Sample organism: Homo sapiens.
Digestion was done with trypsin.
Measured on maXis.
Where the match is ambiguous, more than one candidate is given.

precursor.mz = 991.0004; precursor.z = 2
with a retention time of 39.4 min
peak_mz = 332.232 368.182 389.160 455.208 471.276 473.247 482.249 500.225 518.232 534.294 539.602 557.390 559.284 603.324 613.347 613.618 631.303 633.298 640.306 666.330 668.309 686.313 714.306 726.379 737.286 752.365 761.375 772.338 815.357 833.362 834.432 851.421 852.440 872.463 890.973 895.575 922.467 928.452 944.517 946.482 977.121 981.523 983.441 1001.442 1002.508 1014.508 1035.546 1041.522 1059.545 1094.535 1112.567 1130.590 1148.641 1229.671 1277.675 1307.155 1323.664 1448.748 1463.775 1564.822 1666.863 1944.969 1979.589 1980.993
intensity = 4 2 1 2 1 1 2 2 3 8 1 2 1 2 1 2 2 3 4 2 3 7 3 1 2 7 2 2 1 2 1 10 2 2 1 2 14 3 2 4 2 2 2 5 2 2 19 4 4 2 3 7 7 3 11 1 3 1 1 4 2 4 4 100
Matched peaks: 332.232 is y2+, 534.294 is y4+, 686.313 is b6-H2O+, 752.365 is y6+, 815.357 is b7-H2O+, 833.362 is b7+, 851.421 is y7+, 922.467 is y8+, 928.452 is b8-H2O+, 1035.546 is y9+, 1041.522 is b9-H2O+, 1059.545 is b9+, 1112.567 is b10-H2O+, 1130.590 is b10+, 1148.641 is y10+, 1229.671 is b11+, 1277.675 is y11+, 1463.775 is y12+, 1564.822 is y13+
Peptide call: DSITTWEILAVSMSDK(+57.02)K (fair) / DSITTWEILAVSMSDKK(+57.02) (speculative)
These differ only in where the modification sits.